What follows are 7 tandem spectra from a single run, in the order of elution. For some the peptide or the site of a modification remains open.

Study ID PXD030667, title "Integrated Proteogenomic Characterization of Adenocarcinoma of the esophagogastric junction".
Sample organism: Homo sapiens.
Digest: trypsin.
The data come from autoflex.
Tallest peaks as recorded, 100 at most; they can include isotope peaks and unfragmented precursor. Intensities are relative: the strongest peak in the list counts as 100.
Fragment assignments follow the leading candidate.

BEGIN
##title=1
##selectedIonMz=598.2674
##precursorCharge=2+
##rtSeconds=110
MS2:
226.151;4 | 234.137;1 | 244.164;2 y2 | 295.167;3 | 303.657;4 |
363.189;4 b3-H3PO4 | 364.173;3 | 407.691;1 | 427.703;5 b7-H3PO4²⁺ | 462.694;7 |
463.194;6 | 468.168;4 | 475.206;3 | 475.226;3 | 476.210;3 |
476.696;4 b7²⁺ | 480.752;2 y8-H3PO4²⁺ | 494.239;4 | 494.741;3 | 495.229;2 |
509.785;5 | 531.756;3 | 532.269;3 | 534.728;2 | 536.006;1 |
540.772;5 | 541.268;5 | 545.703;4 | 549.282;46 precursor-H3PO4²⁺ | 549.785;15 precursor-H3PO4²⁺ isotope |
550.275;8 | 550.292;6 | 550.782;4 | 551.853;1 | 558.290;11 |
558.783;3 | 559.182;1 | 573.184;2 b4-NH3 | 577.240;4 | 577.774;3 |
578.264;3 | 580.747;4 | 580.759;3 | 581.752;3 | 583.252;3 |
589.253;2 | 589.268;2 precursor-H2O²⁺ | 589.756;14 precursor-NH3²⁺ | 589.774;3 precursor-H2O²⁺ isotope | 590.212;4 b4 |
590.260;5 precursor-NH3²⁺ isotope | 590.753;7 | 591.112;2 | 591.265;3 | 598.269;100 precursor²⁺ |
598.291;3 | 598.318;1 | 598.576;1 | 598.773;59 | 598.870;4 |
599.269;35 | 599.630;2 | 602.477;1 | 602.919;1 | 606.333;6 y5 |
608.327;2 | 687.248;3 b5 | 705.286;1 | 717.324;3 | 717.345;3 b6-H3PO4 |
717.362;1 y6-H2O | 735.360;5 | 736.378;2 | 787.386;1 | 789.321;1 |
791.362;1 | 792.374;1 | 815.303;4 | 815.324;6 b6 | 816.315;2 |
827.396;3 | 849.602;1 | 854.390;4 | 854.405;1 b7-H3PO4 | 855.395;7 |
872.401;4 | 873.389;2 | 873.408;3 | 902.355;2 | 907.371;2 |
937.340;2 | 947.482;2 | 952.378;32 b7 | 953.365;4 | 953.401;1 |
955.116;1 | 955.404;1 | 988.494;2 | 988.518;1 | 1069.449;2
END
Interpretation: HRS[+79.9663]EPQHPK
Confidence: 70%
Not ruled out: none close

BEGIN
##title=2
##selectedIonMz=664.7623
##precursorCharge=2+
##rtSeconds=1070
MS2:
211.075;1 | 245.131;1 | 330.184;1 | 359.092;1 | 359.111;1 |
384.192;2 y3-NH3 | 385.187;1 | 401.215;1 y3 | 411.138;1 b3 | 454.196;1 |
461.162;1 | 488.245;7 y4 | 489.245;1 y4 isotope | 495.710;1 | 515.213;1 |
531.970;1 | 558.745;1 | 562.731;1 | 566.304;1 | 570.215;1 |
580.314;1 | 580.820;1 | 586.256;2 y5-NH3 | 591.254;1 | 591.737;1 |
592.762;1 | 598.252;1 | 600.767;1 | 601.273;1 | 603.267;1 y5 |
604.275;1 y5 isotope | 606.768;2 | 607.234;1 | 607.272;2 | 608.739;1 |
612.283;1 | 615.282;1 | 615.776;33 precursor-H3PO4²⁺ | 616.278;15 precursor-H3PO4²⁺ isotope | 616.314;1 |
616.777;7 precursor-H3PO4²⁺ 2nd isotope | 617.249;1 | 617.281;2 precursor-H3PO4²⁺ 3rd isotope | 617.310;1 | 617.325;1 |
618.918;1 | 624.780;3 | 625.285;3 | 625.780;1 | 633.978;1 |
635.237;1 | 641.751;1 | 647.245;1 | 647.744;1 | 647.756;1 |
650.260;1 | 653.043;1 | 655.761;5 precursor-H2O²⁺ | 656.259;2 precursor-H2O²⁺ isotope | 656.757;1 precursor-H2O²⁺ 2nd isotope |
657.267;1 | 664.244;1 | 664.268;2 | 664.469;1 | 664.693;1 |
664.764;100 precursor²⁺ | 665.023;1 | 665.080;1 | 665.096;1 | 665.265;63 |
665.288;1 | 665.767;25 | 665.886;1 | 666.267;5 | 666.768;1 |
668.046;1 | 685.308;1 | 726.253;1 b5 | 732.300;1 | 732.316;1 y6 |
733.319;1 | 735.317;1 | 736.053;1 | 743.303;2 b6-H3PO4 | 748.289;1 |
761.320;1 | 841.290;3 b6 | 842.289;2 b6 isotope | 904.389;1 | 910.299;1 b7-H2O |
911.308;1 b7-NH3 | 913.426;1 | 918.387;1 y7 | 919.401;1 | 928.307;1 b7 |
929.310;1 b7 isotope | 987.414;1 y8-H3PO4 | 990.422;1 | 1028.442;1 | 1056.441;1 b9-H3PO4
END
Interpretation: SRS[+79.9663]WEDSPER
Confidence: 65%
Not ruled out: S[+79.9663]RSWEDSPER (confidence 35%)
These differ only in where the modification sits.

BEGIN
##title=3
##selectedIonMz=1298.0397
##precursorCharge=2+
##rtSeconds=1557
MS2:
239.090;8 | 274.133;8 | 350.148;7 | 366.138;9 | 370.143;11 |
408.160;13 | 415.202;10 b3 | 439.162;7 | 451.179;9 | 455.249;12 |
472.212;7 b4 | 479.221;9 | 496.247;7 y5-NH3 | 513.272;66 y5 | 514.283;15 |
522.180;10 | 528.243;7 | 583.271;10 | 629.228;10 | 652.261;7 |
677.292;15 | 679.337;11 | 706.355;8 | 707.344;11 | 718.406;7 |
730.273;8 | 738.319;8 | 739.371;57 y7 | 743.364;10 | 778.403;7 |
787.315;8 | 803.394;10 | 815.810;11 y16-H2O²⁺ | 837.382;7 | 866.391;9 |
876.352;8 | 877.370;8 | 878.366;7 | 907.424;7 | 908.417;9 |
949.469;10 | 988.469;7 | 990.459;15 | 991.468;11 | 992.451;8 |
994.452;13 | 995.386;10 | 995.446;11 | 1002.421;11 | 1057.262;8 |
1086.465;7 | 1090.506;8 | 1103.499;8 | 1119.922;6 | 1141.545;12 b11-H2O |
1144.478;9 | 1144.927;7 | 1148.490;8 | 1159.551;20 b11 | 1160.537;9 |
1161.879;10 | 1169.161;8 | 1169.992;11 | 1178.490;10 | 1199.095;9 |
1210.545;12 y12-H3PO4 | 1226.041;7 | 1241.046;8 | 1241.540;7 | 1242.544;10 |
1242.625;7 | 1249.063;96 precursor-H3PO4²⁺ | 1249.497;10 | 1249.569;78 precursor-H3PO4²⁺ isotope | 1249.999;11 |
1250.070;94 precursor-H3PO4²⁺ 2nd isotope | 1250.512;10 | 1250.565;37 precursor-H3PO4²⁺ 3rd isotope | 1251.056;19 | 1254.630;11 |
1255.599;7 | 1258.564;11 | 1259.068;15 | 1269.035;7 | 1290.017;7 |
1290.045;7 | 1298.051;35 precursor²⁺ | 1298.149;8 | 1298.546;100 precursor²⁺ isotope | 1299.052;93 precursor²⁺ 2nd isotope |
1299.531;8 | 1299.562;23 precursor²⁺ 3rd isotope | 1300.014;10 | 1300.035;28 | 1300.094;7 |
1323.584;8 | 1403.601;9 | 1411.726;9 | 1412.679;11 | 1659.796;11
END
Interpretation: REEGPPPPSPDGASS[+79.9663]DAEPEPPSGR
Confidence: 40%
Not ruled out: REEGPPPPSPDGAS[+79.9663]SDAEPEPPSGR (confidence 40%)
These differ only in where the modification sits.

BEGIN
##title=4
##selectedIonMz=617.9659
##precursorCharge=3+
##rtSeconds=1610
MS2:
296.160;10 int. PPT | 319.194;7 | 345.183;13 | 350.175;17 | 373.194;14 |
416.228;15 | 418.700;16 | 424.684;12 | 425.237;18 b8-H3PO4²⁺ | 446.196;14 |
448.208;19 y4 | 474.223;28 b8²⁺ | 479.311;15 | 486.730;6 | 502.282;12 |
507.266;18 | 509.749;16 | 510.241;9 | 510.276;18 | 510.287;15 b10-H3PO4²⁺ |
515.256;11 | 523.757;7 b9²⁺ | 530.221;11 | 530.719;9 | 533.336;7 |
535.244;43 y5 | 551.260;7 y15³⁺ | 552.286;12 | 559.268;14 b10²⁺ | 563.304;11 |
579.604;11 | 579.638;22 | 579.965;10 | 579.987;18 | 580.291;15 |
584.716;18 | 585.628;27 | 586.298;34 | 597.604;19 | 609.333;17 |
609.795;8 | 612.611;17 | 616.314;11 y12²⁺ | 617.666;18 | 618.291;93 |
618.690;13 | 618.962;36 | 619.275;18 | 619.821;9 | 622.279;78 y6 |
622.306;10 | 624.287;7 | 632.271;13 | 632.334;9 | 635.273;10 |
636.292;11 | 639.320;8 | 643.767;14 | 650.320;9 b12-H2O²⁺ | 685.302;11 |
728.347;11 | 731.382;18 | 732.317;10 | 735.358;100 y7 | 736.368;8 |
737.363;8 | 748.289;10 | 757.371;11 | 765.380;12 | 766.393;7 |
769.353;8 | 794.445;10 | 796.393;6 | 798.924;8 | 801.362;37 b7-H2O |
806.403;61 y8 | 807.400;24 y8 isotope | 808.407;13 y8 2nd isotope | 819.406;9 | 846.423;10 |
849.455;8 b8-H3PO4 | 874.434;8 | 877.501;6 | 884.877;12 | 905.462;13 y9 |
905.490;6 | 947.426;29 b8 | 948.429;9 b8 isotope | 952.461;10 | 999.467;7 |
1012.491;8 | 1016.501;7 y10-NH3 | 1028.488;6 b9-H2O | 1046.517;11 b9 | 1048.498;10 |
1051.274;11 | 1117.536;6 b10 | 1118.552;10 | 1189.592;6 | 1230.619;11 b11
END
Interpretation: VTRS[+79.9663]PPTQVAISSDSAR
Confidence: 80%
Not ruled out: VT[+79.9663]RSPPTQVAISSDSAR (confidence 5%)
These differ only in where the modification sits.

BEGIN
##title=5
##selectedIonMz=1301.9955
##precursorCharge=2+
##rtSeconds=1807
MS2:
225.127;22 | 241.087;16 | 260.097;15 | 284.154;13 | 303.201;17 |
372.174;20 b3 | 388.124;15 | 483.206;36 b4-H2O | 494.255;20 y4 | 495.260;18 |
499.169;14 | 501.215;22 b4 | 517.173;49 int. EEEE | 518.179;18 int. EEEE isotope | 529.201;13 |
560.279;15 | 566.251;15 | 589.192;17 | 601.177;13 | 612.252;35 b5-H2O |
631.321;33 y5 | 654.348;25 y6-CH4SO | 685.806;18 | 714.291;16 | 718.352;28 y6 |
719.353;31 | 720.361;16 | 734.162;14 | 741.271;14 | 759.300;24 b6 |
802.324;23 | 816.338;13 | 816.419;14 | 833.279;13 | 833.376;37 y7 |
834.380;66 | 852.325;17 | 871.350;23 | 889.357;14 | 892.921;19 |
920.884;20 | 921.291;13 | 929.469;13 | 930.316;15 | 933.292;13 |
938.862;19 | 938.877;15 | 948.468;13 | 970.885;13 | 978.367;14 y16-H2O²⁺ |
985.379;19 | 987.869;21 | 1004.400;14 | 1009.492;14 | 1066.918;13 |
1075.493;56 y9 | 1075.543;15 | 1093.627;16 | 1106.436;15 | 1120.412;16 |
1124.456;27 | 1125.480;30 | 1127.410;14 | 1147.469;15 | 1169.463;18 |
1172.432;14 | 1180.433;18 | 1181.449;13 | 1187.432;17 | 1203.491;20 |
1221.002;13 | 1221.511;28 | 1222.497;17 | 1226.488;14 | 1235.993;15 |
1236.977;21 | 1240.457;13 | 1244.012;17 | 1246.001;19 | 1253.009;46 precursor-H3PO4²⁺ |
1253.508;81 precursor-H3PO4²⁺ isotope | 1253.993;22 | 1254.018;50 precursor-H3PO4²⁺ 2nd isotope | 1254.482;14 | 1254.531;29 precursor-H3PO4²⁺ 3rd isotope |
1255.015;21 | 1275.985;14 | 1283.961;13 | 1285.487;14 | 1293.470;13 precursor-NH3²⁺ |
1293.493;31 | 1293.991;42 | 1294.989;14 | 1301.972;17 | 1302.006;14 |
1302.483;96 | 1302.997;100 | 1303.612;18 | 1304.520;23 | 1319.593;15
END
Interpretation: ELEEEEENS[+79.9663]DEDELDSHTM[+15.9949]VK
Confidence: 90%
Not ruled out: none close

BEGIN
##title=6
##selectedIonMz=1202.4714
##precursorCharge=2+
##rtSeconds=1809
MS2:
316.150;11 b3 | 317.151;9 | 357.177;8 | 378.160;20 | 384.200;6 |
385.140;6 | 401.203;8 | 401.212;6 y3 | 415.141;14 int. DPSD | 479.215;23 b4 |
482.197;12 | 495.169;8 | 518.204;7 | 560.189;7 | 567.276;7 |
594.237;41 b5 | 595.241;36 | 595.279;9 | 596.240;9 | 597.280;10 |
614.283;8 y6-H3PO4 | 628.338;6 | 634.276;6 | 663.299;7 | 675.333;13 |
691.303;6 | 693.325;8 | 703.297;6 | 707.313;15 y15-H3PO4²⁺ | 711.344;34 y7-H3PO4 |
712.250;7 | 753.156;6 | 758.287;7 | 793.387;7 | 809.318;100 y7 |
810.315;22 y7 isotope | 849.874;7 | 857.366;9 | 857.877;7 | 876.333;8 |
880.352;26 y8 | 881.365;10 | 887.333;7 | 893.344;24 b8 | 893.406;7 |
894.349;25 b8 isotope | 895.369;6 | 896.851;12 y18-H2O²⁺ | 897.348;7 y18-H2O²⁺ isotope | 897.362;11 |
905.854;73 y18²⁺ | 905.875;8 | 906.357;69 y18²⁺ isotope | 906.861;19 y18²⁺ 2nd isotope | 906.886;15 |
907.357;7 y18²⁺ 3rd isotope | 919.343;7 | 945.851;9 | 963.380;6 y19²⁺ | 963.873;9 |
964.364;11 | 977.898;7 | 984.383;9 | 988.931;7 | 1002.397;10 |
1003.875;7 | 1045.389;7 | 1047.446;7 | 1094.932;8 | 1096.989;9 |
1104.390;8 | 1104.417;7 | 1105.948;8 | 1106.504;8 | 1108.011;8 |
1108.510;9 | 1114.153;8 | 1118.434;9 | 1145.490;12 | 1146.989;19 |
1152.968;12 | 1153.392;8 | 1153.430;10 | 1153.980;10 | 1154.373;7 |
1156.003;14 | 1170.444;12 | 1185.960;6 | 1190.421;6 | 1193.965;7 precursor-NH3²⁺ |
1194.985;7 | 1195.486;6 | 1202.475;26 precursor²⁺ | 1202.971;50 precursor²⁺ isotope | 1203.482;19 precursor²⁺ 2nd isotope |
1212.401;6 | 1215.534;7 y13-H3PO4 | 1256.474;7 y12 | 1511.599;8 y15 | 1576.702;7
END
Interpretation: SEVYDPSDPTGSDSSAPGSS[+79.9663]PER
Confidence: 80%
Not ruled out: SEVYDPSDPTGSDSSAPGS[+79.9663]SPER (confidence 15%)
These differ only in where the modification sits.

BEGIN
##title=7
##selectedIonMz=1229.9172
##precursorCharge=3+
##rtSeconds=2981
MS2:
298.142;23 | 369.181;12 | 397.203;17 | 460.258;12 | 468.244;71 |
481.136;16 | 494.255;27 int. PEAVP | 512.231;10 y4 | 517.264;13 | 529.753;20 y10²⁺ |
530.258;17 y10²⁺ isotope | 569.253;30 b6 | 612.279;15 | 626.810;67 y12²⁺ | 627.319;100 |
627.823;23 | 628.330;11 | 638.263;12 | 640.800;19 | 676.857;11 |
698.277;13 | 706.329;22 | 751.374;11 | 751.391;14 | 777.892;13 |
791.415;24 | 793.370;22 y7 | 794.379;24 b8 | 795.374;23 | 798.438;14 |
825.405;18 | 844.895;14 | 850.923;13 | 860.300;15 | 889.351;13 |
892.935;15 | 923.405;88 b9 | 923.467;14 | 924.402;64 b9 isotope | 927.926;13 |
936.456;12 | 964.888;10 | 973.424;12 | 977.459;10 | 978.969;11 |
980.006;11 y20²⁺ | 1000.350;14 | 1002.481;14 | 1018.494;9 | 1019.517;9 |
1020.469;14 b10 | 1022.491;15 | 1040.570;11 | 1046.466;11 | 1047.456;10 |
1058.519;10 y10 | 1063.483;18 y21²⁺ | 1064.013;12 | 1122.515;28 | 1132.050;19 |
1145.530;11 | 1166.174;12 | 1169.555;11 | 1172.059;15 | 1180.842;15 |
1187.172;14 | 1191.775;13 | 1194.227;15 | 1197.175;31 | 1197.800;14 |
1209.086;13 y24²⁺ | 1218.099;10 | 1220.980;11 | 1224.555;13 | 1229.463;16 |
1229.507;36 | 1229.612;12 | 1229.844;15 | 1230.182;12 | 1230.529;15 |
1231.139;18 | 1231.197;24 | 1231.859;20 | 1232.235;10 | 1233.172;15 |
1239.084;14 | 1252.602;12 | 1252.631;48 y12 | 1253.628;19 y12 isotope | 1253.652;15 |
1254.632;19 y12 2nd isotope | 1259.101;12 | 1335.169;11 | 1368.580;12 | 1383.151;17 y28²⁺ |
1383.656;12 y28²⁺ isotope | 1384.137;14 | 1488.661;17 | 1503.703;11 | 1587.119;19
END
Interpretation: DGLGPEPQEPPPGPPPS[+79.9663]PAAAPEAVPPPPAPPSYSDK
Confidence: 90%
Not ruled out: none close